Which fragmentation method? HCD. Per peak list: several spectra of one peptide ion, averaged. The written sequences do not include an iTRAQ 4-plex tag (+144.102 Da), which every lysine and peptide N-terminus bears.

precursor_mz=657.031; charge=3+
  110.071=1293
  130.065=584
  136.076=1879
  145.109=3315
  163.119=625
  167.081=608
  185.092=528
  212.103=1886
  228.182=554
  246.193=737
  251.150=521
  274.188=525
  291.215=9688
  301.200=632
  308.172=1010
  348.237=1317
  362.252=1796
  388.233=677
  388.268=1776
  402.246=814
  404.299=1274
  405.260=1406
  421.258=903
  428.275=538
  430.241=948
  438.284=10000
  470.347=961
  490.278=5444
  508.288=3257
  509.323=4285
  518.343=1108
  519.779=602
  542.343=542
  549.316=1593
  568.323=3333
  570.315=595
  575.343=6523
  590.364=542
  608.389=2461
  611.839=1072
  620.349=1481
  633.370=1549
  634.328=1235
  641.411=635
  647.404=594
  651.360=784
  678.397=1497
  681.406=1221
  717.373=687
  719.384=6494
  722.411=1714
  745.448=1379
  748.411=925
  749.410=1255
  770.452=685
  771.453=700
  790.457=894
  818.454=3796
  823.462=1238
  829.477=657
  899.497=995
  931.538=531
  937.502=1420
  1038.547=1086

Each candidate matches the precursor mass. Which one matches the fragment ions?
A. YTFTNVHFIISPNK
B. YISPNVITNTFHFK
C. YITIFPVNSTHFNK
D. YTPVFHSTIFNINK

Option B. Matched ions (b and y): 4 for A, 14 for B, 5 for C and 4 for D.

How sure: 99%
Fragment assignments: [(291.215, "y1"), (438.284, "y2"), (575.343, "y3"), (722.411, "y4"), (823.462, "y5"), (937.502, "y6"), (1038.547, "y7"), (519.779, "y7 2+"), (308.172, "b1"), (421.258, "b2"), (508.288, "b3"), (719.384, "b5"), (818.454, "b6"), (931.538, "b7"), (274.188, "y1-NH3"), (490.278, "b3-H2O"), (790.457, "a6"), (651.360, "prec-NH3 3+"), (167.081, "SP-H2O internal"), (185.092, "SP internal"), (212.103, "PN internal"), (110.071, "H immonium"), (136.076, "Y immonium"), (145.109, "tag ion")]